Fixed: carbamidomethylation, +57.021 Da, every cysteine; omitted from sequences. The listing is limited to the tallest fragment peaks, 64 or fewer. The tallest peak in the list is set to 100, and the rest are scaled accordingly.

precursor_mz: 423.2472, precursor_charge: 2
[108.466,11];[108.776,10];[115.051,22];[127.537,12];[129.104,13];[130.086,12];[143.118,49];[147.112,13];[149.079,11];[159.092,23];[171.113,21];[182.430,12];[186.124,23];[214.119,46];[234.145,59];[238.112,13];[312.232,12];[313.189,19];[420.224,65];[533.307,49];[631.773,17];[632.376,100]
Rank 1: QLAICLK
Confidence: very weak
Other possibilities: KPSIWSK, very weak; NVAPGLFK, very weak
Ion assignments (first sequence):
129.104 → y1-H2O
130.086 → y1-NH3
147.112 → y1
313.189 → b3
420.224 → y3
533.307 → y4

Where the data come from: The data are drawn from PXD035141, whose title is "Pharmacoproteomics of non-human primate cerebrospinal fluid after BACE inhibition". Taxon: Macaca mulatta. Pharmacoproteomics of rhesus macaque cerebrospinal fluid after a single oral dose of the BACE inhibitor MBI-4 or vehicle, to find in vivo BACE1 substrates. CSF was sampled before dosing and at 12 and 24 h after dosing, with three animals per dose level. Experimental condition: material: cerebrospinal fluid. Protein cleavage by trypsin. Instrument: Q Exactive, HCD.